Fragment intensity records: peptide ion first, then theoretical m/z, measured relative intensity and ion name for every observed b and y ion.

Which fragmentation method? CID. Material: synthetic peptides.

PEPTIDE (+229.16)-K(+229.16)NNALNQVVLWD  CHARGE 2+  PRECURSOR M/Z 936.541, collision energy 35
557.343 5 b6++
587.428 2 b1
621.372 29 b7++
670.906 56 b8++
701.471 1 b2
720.440 100 b9++
776.982 80 b10++
815.514 2 b3
870.022 18 b11++
873.446 1 y7
886.551 4 b4
999.635 4 b5
1113.678 3 b6
1241.737 3 b7
1340.805 4 b8
1439.873 4 b9
1552.958 1 b10

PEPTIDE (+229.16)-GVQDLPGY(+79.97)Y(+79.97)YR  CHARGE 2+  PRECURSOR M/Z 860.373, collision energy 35
287.192 3 b1
386.260 7 b2
514.319 9 b3
581.212 3 y3
629.346 100 b4
742.430 45 b5
824.242 2 y4
839.482 3 b6
881.263 31 y5
896.504 2 b7
978.316 50 y6
1091.400 46 y7
1139.534 3 b8
1206.427 6 y8
1433.554 2 y10
1545.627 4 b10

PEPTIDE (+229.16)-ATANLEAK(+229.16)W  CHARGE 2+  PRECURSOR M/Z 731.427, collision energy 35
301.207 7 b1
402.255 7 b2
473.292 5 b3
562.355 7 y2
587.335 11 b4
629.382 100 b8++
633.392 20 y3
700.419 16 b5
762.435 8 y4
829.462 18 b6
875.519 6 y5
900.499 6 b7
989.562 8 y6
1060.599 8 y7
1161.646 11 y8
1257.757 4 b8

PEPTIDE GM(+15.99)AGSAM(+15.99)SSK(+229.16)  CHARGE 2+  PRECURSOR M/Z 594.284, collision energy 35
205.064 3 b2
276.101 4 b3
333.123 1 b4
376.276 14 y1
384.710 1 y5++
420.155 6 b5
428.226 2 y6++
456.737 4 y7++
463.308 12 y2
491.192 5 b6
492.255 39 y8++
550.340 100 y3
565.773 8 y9++
638.227 6 b7
697.375 22 y4
725.259 2 b8
768.412 21 y5
812.291 2 b9
855.444 11 y6
912.466 14 y7
983.503 5 y8

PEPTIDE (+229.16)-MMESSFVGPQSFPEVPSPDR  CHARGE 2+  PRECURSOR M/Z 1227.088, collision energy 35
387.199 6 y3
492.251 6 b2
571.283 35 y5
621.294 26 b3
670.352 47 y6
708.326 24 b4
795.358 35 b5
896.447 71 y8
916.944 6 y17++
942.426 56 b6
981.466 6 y18++
1041.495 100 b7
1043.516 18 y9
1098.516 56 b8
1130.548 29 y10
1195.569 82 b9
1258.606 6 y11
1323.627 12 b10
1355.659 29 y12
1410.660 9 b11
1412.680 97 y13
1511.749 29 y14
1557.728 18 b12
1658.817 12 y15
1745.849 12 y16
1783.823 9 b14
1832.881 12 y17
1882.892 24 b15
1961.924 6 y18

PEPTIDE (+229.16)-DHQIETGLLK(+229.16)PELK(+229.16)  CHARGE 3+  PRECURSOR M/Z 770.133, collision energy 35
305.661 1 b3++
345.197 26 b1
362.203 1 b4++
376.276 14 y1
426.724 1 b5++
482.256 7 b2
489.360 14 y2
505.759 4 b7++
536.860 10 y5++
562.301 3 b8++
593.402 10 y6++
610.315 14 b3
618.402 3 y3
649.944 3 y7++
678.455 8 y8++
715.455 88 y4
723.399 9 b4
728.979 25 y9++
793.500 7 y10++
797.472 100 b10++
845.998 3 b11++
850.042 20 y11++
852.441 11 b5
910.520 12 b12++
914.071 4 y12++
953.489 5 b6
967.062 8 b13++
982.601 39 y13++
1010.510 4 b7
1072.713 7 y5
1123.594 6 b8
1185.797 3 y6
1236.679 8 b9
1355.903 1 y8
1456.950 1 y9
1593.937 2 b10

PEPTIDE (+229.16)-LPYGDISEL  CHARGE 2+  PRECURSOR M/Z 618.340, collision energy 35
261.145 10 y2
343.254 53 b1
348.177 30 y3
461.261 10 y4
576.288 7 y5
603.370 20 b3
633.309 7 y6
775.419 30 b5
888.503 100 b6
893.425 60 y8
975.535 33 b7
1104.578 20 b8

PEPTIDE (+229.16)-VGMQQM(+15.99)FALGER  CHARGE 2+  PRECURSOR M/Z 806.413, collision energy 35
304.162 4 y2
329.239 60 b1
361.183 26 y3
386.260 22 b2
474.267 25 y4
517.301 34 b3
545.304 22 y5
548.266 5 y9++
613.786 1 y10++
642.297 3 y11++
645.359 36 b4
692.373 32 y6
839.408 12 y7
920.453 18 b6
967.467 25 y8
1067.521 25 b7
1095.525 30 y9
1138.559 33 b8
1226.566 14 y10
1251.643 51 b9
1283.587 100 y11
1308.664 7 b10
1437.707 58 b11

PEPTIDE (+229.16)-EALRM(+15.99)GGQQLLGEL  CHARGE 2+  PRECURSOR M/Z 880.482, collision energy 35
359.213 7 b1
430.250 5 b2
431.250 2 y4
543.334 6 b3
544.334 5 y5
609.319 13 y11++
665.361 41 b10++
665.861 1 y12++
672.393 3 y6
699.435 8 b4
721.903 55 b11++
750.414 16 b12++
800.451 3 y7
814.935 100 b13++
846.471 3 b5
857.473 5 y8
903.492 1 b6
914.494 1 y9
960.513 1 b7
1061.530 1 y10
1088.572 3 b8
1216.631 4 b9
1217.631 5 y11
1329.715 5 b10
1330.715 3 y12
1401.752 5 y13
1442.799 1 b11

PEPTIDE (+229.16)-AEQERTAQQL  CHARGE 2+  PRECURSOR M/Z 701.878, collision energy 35
260.160 2 y2
301.207 12 b1
422.230 12 b5++
430.250 24 b2
459.256 6 y4
472.754 8 b6++
508.272 6 b7++
558.308 20 b3
572.301 39 b8++
636.331 100 b9++
687.351 29 b4
716.405 27 y6
843.452 6 b5
845.448 8 y7
973.506 24 y8
1015.537 6 b7
1102.549 16 y9
1143.596 10 b8

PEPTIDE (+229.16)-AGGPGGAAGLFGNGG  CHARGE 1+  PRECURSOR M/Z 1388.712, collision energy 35
415.250 6 b3
451.194 1 y5
512.303 2 b4
564.278 1 y6
569.324 13 b5
621.299 3 y7
626.346 29 b6
692.336 2 y8
697.383 58 b7
768.420 60 b8
820.395 2 y10
825.442 69 b9
938.526 100 b10
974.469 25 y12
1031.490 12 y13
1085.594 92 b11
1088.512 21 y14
1142.616 31 b12
1256.658 76 b13
1313.680 41 b14